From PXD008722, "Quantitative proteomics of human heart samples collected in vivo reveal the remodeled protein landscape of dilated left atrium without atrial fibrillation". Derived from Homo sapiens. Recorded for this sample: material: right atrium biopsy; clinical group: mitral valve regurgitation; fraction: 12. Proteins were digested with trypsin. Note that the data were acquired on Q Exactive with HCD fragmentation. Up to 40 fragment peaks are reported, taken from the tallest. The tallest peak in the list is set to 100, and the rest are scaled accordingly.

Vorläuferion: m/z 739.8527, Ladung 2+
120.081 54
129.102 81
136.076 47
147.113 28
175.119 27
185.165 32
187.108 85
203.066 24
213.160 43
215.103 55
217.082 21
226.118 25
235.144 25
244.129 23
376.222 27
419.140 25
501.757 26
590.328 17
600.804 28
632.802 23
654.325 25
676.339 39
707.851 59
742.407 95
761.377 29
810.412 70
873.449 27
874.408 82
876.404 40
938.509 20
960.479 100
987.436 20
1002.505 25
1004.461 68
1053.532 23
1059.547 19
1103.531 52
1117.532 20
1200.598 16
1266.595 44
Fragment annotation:
  120.081 F immonium
  129.102 y1-H2O
  136.076 Y immonium
  147.113 y1
  187.108 a2
  215.103 b2
  501.757 y9(2+)
  590.328 y6-CH4SO
  600.804 y11-CH4SO(2+)
  632.802 y11(2+)
  654.325 y6
  707.851 p-CH4SO(2+)
  810.412 y8-CH4SO
  874.408 y8
  938.509 y9-CH4SO
  1002.505 y9
  1053.532 y10-CH4SO
  1117.532 y10
  1200.598 y11-CH4SO
Sequence: DVFN[Deamidated]KGYGFGM[Oxidation]VK (99%)
Modifications: deamidation on N4 and oxidation on M11
Calculated mass: 1477.6912 Da
Share of listed intensity explained: 49%
Bond coverage: 6 of 12
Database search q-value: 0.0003
Species: Homo sapiens